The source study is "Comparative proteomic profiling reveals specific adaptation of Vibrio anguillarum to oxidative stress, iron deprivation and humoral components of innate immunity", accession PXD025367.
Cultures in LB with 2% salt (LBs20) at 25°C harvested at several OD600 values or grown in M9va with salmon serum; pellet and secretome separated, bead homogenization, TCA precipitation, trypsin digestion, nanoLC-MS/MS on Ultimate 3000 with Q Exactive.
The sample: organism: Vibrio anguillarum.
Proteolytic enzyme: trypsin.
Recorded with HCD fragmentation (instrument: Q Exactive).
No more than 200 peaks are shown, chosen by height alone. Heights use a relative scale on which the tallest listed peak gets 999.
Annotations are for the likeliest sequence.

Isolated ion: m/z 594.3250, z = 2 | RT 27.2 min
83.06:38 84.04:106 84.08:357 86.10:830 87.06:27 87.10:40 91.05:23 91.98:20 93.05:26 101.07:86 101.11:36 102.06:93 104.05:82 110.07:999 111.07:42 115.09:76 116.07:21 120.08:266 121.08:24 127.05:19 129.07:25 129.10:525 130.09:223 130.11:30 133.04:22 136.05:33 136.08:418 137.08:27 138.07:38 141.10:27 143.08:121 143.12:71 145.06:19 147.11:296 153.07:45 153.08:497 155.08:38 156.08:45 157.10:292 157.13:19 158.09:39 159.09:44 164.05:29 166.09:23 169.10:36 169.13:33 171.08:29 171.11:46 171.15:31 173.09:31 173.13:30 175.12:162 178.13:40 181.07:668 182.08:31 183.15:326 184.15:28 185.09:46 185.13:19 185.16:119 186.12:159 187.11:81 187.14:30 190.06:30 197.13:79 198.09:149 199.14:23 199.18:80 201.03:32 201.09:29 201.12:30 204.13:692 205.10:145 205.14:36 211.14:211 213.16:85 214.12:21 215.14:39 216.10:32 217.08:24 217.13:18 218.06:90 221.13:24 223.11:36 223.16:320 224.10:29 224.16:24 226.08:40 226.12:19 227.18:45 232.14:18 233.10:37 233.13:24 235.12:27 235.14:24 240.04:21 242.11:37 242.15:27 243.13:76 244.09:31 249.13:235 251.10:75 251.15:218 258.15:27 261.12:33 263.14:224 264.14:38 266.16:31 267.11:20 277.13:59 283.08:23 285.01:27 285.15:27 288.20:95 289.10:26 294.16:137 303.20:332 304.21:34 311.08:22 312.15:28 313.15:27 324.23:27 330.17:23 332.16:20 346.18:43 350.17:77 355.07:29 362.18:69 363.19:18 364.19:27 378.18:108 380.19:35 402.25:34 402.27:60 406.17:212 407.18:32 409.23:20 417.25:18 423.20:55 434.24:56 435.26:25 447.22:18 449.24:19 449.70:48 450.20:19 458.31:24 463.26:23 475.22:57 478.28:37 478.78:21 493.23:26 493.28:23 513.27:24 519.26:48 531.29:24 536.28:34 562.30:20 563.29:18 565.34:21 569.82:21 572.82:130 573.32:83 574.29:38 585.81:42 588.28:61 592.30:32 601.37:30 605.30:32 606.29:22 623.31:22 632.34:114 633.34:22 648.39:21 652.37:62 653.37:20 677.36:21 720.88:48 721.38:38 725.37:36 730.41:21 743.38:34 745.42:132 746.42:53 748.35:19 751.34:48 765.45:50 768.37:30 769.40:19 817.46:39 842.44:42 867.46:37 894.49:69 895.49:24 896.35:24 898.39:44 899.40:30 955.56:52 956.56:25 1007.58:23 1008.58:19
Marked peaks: 147.11 is y1, 204.13 is y2, 303.20 is y3, 402.27 is y4, 565.34 is y5, 652.37 is y6, 765.45 is y7, 894.49 is y8, 1007.58 is y9, 181.07 is b1, 294.16 is b2, 423.20 is b3, 536.28 is b4, 623.31 is b5, 129.10 is y1-H2O, 130.09 is y1-NH3, 186.12 is y2-H2O, 187.11 is y2-NH3, 605.30 is b5-H2O, 768.37 is b6-H2O, 153.08 is a1, 266.16 is a2, 585.81 is prec-NH3 2+, 157.10 is int(VG), 171.15 is int(VV-CO), 173.13 is int(LS-CO), 199.14 is int(VV), 201.12 is int(LS), 215.14 is int(IE-CO), 223.11 is int(SY-CO), 235.14 is int(YV-CO), 243.13 is int(IE), 251.10 is int(SY), 263.14 is int(YV), 312.15 is int(ELS-H2O), 330.17 is int(ELS), 332.16 is int(SYV-H2O), 346.18 is int(LSY-H2O), 350.17 is int(SYV), 364.19 is int(LSY), 449.24 is int(SYVV), 463.26 is int(LSYV), 493.23 is int(ELSY), 84.04 is E-H2O immonium, 84.08 is K-NH3 immonium, 86.10 is L/I immonium, 101.11 is K immonium, 102.06 is E immonium, 110.07 is H immonium, 136.08 is Y immonium, 87.10 is L/I immonium isotope, 111.07 is H immonium isotope, 130.11 is y1-H2O isotope, 137.08 is Y immonium isotope, 182.08 is b1 isotope, 205.14 is y2 isotope, 264.14 is int(YV) isotope, 304.21 is y3 isotope, 653.37 is y6 isotope, 895.49 is y8 isotope, 1008.58 is y9 isotope
Suggested sequence: [+43.0058]-HIELSYVVGK (probable)
Formula: C54H86N14O16
Theoretical neutral mass: 1186.6346 Da
Precursor mass error: +0.7 ppm
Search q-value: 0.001